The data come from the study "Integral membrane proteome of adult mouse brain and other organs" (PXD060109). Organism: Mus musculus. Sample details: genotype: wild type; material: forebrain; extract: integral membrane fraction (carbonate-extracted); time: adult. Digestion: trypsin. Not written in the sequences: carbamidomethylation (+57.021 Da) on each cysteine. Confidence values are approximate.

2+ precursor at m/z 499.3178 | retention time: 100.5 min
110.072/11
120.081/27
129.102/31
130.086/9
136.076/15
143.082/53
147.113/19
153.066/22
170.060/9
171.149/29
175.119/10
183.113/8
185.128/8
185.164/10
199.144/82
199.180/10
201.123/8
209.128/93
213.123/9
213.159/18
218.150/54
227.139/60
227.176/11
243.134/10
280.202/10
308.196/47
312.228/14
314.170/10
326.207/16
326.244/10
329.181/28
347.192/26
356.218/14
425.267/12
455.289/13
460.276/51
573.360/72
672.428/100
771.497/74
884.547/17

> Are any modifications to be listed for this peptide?
The answer is no.

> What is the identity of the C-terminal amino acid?
The residue is lysine (K).

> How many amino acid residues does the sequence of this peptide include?
Length: 9 residues.

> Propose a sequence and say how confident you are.
LLTPLEIAK
Match probability: 0.85
Not ruled out: LLTPLIEAK [0.15]
The order of two neighbouring residues is in doubt.

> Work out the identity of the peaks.
129.102 = y1-H2O; 130.086 = y1-NH3; 147.113 = y1; 199.180 = a2; 201.123 = y2-NH3; 218.150 = y2; 227.176 = b2; 314.170 = EIA internal; 356.218 = LEI internal; 460.276 = y4; 573.360 = y5; 884.547 = y8